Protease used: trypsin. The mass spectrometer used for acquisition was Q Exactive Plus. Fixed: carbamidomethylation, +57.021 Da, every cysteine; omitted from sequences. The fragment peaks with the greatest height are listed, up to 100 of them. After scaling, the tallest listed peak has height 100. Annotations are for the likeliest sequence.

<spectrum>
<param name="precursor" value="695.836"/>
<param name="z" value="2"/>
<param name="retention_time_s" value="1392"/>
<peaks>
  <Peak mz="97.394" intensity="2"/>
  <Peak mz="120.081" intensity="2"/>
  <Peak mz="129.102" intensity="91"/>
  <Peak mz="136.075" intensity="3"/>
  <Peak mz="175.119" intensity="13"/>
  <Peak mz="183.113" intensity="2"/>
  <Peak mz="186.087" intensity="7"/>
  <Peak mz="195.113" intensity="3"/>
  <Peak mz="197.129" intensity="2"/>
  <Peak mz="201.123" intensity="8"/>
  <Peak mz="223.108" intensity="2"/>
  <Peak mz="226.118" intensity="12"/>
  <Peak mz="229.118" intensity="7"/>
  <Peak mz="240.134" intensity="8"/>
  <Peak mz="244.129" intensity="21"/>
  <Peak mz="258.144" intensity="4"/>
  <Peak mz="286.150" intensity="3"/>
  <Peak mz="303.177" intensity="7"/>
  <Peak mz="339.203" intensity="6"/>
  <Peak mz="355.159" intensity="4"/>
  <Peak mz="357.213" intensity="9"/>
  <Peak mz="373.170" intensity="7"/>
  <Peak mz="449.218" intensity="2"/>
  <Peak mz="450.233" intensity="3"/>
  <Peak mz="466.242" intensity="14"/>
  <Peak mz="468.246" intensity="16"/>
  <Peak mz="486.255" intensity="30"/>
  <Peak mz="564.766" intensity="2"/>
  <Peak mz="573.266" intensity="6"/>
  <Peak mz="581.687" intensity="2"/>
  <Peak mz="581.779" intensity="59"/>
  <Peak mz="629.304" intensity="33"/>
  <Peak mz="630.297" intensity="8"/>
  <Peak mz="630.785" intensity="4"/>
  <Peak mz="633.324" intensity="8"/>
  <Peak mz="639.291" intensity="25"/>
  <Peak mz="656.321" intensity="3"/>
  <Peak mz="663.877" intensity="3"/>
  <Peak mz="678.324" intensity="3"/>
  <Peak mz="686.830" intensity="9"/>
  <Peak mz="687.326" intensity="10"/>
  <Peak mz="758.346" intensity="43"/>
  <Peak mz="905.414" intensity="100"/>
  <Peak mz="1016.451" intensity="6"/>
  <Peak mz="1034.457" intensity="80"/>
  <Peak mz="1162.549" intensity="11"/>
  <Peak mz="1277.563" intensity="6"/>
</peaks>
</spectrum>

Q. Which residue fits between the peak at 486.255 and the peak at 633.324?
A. The gap comes to 147.069. The residue that fits is phenylalanine (F), residue mass 147.068.

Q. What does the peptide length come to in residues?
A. The peptide has 10 residues.

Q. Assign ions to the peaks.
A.
175.12,y1 +R
303.18,y2 +Q
466.24,y3 +Y
629.30,y4 +Y
758.35,y5 +E
905.41,y6 +F
1034.46,y7 +E
1162.55,y8 +K
581.78,y8(2+)
639.29,y9(2+) +D
229.12,b2 +LD
357.21,b3 +K
486.26,b4 +E
633.32,b5 +F
286.15,y2-NH3
449.22,y3-NH3
1016.45,y7-H2O
573.27,y8-NH3(2+)
630.79,y9-NH3(2+)
339.20,b3-H2O
468.25,b4-H2O
373.17,b6-NH3(2+)
201.12,a2
686.83,prec-H2O(2+)
687.33,prec-NH3(2+)
240.13,int. KE-H2O
244.13,int. DK
258.14,int. KE
120.08,F immonium
136.08,Y immonium

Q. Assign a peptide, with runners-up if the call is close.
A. LDKEFEYYQR (0.99)

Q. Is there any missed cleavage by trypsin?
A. Cleavage did not occur after K3; the total is 1.

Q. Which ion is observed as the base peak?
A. The peak at m/z 905.414 is the ion y6, which here means the last 6 residues (FEYYQR), charge 1+.